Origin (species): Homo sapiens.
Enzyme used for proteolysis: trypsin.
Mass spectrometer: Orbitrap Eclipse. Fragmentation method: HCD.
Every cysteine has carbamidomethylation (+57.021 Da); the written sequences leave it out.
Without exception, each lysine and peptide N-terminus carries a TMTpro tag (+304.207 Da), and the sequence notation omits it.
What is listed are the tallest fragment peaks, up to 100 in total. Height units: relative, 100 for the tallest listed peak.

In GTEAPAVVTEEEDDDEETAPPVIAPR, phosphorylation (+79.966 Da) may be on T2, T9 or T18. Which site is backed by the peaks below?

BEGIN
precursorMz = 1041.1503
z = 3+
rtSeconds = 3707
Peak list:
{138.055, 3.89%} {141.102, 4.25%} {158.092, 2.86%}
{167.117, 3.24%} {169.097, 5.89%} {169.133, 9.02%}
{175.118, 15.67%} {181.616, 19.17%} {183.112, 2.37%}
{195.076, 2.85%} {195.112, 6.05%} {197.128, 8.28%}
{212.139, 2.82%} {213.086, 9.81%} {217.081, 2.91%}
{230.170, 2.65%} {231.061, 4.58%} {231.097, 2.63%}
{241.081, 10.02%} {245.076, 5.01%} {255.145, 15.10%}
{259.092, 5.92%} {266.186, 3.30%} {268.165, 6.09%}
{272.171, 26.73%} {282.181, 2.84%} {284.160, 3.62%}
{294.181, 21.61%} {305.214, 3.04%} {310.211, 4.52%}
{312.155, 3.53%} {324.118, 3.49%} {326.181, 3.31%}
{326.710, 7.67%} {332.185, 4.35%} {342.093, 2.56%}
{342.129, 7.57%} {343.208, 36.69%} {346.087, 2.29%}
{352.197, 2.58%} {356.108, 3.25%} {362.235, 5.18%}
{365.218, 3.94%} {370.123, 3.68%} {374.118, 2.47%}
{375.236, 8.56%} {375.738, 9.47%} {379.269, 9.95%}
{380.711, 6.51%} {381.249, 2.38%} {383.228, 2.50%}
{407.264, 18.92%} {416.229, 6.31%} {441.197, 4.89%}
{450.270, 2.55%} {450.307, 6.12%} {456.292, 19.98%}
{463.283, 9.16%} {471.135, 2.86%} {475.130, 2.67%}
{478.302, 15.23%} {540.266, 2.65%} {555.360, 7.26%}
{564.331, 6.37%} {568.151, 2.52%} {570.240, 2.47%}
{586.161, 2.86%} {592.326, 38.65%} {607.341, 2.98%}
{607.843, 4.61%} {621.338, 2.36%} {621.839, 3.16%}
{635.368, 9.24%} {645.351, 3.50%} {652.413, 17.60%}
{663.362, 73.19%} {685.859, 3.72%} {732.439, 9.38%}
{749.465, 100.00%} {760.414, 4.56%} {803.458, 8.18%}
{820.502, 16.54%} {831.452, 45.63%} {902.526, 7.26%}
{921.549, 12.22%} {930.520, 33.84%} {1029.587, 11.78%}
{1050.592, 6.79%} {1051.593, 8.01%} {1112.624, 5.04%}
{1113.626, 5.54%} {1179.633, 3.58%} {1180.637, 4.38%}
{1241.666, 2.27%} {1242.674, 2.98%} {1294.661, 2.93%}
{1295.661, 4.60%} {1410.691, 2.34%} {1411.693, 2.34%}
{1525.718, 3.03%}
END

The site turns out to be T9: GTEAPAVVT(+79.97)EEEDDDEETAPPVIAPR. Putting the modification on T9 matches b_3 at 592.326, b_4 at 663.362 and b_6 at 831.452; putting it on T2 does not. Ion(s) y_9 at 921.549, y_10 at 1050.592 and y_11 at 1179.633: match for T9, no match for T18.

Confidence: 0.99
Marked peaks:
- y_7, 749.465
- b_4, 663.362
- b_6, 831.452
- b_3, 592.326
- y_3, 343.208
- b_7, 930.520
- y_2, 272.171
- internal PPV, 294.181
- y_4, 456.292
- internal PPVI, 407.264
- y_6, 652.413
- y_8, 820.502
- y_1, 175.118
- internal PPVIA, 478.302
- y_2-NH3, 255.145
- y_9, 921.549
- b_8, 1029.587
- internal EE-H2O, 241.081
- internal TE-H2O, 213.086
- y_7-NH3, 732.439
- a_4, 635.368
- b_2, 463.283
- internal PV-CO, 169.133
- y_7(2+), 375.236
- internal PV, 197.128
- a_6, 803.458
- y_10 iso1, 1051.593
- y_6(2+), 326.710
- y_5, 555.360
- a_7, 902.526
- y_10, 1050.592
- a_3, 564.331
- internal PAV, 268.165
- internal PP, 195.112
- internal EE, 259.092
- internal AP, 169.097
- b_9-H3PO4 iso1, 1113.626
- b_1, 362.235
- b_9-H3PO4, 1112.624
- internal ED, 245.076
- y_12 iso1, 1295.661
- internal DD, 231.061
- b_5, 760.414
- internal PVI, 310.211
- y_11 iso1, 1180.637
- internal AP-CO, 141.102
- internal APPV, 365.218
- y_11, 1179.633
- b_4-H2O, 645.351
- y_3-NH3, 326.181
- internal EED-H2O, 356.108
- internal PP-CO, 167.117
- cleaved tag, 305.214
- b_10-H3PO4 iso1, 1242.674
- y_12, 1294.661
- internal ED-CO, 217.081
- y_1-NH3, 158.092
- internal IAP, 282.181
- internal EDDD, 475.130
- internal TE, 231.097
- internal EED, 374.118
- internal PVIA, 381.249
- internal DDD, 346.087
- b_10-H3PO4, 1241.666